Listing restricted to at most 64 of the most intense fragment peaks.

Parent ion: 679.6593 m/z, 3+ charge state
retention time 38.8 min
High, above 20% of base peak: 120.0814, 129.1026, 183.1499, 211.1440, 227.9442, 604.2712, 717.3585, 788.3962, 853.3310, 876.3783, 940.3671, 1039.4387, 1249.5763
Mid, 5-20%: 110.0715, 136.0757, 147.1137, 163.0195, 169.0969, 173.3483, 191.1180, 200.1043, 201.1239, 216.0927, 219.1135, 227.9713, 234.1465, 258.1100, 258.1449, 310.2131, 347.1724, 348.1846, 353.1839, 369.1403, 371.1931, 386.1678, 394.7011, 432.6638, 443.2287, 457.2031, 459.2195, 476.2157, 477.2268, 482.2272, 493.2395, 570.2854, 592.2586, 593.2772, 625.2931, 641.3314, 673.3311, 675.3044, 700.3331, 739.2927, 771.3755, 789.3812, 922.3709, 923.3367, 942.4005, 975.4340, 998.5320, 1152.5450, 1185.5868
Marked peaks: y1 147.1137, y2 234.1465, y3 348.1846, y4 477.2268, y5 592.2586, y6 739.2927, y7 853.3310, y8 940.3671, y9 1039.4387, y11 1249.5763, y11^2 625.2931, b2 219.1135, b3 347.1724, b4 476.2157, b5 604.2712, b6 717.3585, b7 788.3962, b9 998.5320, y1-18 129.1026, y4-18 459.2195, y8-17 923.3367, y9-64 975.4340, b6-17 700.3331, b7-17 771.3755, a2 191.1180, internal-AP 169.0969, internal-PL-28 183.1499, internal-AQ 200.1043, internal-PL 211.1440, internal-QE 258.1100, internal-PLV 310.2131, internal-EQI-18 353.1839, internal-EQI 371.1931, internal-QEQ 386.1678, internal-AQEQ 457.2031, Imm-F 120.0814
Sequence: FAQEQIAPLVSNM[+15.9949]DENSK
Assignment confidence: 99%
PTMs: oxidation on M13; Elemental formula: C86H137N23O32S; Calculated monoisotopic mass: 2035.9521 Da; Error: +2.0 ppm; Bonds covered: 15 of 17; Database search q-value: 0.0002; Measured neutral mass: 2035.956 Da; Order not fixed by the main ion series: F1-A2, P8-L9

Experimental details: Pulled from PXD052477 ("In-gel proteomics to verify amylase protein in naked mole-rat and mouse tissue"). Organisms in this study: Mus musculus and Heterocephalus glaber. Digestion of the proteins employed trypsin. Instrument used: Orbitrap Exploris 480. Fragmentation used: HCD.